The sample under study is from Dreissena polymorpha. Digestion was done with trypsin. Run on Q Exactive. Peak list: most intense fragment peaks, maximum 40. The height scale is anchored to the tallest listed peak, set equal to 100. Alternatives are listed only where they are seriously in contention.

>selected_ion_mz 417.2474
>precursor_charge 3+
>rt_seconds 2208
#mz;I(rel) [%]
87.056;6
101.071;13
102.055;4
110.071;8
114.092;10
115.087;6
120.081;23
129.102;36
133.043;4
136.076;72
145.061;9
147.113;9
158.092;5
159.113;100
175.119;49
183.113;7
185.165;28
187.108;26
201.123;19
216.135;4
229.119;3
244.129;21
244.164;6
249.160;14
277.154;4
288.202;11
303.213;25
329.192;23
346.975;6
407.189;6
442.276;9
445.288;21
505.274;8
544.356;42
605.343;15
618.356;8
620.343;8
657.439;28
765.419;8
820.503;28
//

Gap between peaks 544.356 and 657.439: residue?
Here the gap is 113.083, a match for leucine or isoleucine (L/I) with its residue mass of 113.084.

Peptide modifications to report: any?
No modifications to list.

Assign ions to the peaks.
175.119 [y1 +R]; 303.213 [y2 +K]; 445.288 [y4 +AA]; 544.356 [y5 +V]; 657.439 [y6 +I]; 820.503 [y7 +Y]; 187.108 [b2 +SV]; 158.092 [y1-NH3]; 159.113 [a2]; 145.061 [int(SG)]; 244.129 [int(VSG)]; 249.160 [int(YI-CO)]; 277.154 [int(YI)]; 407.189 [int(SGVY)]; 136.076 [Y immonium]

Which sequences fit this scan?
SVSGVYIVAAKR
Conf.: high, 99%

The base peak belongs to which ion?
m/z 159.113 is due to a2, that is, the first 2 residues (SV), charge 1+, minus CO.

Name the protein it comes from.
Mitochondrial 3-ketoacyl-coa thiolase (DPMN_008950, A0A9D4N0A8), residues 6 to 17.

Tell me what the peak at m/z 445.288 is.
m/z 445.288 is due to y4, that is, the last 4 residues (AAKR), charge 1+.

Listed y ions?
y1, y2, y4, y5, y6 and y7.